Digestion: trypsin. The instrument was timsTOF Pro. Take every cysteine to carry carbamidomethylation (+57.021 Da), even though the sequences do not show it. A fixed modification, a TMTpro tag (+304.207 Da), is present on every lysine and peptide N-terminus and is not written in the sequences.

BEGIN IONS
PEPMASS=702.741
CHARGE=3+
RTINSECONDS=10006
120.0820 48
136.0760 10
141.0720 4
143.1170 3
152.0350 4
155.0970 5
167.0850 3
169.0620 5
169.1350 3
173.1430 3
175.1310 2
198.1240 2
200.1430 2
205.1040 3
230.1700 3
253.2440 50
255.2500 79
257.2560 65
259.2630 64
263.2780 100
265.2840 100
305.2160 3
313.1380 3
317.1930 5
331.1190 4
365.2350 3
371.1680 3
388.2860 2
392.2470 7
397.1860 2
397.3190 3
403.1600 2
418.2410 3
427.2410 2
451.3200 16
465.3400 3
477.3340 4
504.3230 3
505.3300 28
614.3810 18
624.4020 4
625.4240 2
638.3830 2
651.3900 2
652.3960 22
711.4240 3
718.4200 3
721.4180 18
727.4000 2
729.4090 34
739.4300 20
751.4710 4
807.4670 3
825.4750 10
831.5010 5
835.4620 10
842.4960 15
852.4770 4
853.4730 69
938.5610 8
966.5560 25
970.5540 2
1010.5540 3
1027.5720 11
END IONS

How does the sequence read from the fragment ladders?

Converting the precursor at m/z 702.741 (3+) to neutral mass gives 2105.201 Da.

y ladder, starting at 19.018 for water plus a proton, read from the C-terminus:
y1 451.3200: +432.3022 = K(+304.21)
y2 614.3810: +163.0610 = Y
y3 729.4090: +115.0280 = D
y4 842.4960: +113.0870 = L/I
y5 970.5540: +128.0580 = Q
y6 1027.5720: +57.0180 = G
Step from the final y ion to the whole peptide (MH+): 1078.64 = a gap (residues unknown)

Take a proton (1.007) as the start and read the b series from the N-terminus:
b1 392.2470: +391.2397 = S with the terminal +304.21
b2 505.3300: +113.0830 = L/I
b3 652.3960: +147.0660 = F
b4 739.4300: +87.0340 = S
b5 853.4730: +114.0430 = N
b6 966.5560: +113.0830 = L/I

b 966.5560 plus y 1027.5720 differs from the neutral mass plus two protons by 113.09 = L/I

Result: SIFSNLIGQLDYK, 2105.202 Da (calculated). The steps do not tell L from I, so the letters chosen there are not shown by the ladders.

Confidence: 99%
Fragment assignments: Imm-F at 120.08; Imm-Y at 136.08; whole tag at 305.22; b1 at 392.25; y1 at 451.32; a2 at 477.33; b2 at 505.33; y2 at 614.38; a3 at 624.40; b3 at 652.40; b4-H2O at 721.42; y3 at 729.41; b4 at 739.43; a5 at 825.48; b5-H2O at 835.46; y4 at 842.50; b5 at 853.47; a6 at 938.56; b6 at 966.56; y5 at 970.55; y6-NH3 at 1010.55; y6 at 1027.57